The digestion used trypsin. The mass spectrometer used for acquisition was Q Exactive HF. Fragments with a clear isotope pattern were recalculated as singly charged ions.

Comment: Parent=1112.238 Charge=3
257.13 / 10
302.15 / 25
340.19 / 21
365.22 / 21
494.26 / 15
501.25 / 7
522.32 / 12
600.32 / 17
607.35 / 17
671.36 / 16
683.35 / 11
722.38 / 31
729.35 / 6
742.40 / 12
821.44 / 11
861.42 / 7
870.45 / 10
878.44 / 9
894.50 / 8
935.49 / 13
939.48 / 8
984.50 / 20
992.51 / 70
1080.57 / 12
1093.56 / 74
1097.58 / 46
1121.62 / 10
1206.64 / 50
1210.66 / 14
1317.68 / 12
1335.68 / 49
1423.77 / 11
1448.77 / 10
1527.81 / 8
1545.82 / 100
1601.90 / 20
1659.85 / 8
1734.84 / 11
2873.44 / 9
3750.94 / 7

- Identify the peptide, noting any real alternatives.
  {"AVMLGGAAAQNILYSAGSNPIELTGNVDLEFAK": 0.99}

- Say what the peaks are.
  302.15: b3 | 340.19: int(PIE) | 365.22: y3 | 494.26: y4 | 600.32: b7 | 607.35: y5 | 671.36: b8 | 722.38: y6 | 742.40: b9 | 821.44: y7 | 870.45: b10 | 935.49: y8 | 984.50: b11 | 992.51: y9 | 1080.57: b12-NH3 | 1093.56: y10 | 1097.58: b12 | 1206.64: y11 | 1210.66: b13 | 1317.68: y12-H2O | 1335.68: y12 | 1448.77: y13 | 1527.81: y14-H2O | 1545.82: y14 | 1659.85: y15

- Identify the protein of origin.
  Cupin type-2 domain-containing protein (SMACR_00526, A0A8S9A5J4), residues 43 to 75; the same sequence is also encoded elsewhere (other genes: 1).

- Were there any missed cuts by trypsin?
  Zero missed sites.

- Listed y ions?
  y3, y4, y5, y6, y7, y8, y9, y10, y11, y12, y13, y14 and y15.

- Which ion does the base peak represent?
  m/z 1545.82 is due to y14, that is, the last 14 residues (PIELTGNVDLEFAK), charge 1+.